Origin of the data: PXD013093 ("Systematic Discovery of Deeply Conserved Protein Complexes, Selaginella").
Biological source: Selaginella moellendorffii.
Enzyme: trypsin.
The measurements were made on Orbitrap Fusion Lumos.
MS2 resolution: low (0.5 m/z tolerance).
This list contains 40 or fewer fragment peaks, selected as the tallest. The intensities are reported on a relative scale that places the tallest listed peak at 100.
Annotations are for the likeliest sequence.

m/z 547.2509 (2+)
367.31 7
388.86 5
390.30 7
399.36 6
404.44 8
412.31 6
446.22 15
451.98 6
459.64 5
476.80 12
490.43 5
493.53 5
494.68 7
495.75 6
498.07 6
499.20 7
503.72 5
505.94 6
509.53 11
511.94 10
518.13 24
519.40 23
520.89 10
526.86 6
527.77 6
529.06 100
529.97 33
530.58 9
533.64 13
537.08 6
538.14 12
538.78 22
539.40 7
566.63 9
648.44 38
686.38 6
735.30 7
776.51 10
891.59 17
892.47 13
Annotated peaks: y4 (390.30) | y5 (519.40) | y6 (648.44) | y7 (776.51) | y8 (891.59) | y9++ (511.94) | b4 (446.22) | b6-H2O (686.38) | y8 isotope (892.47)
ID: AMDKEEASGR
Chance of being right: 99%
PTMs: none; Calculated mass: 1092.4870 Da; Backbone bonds with an ion: 6 of 9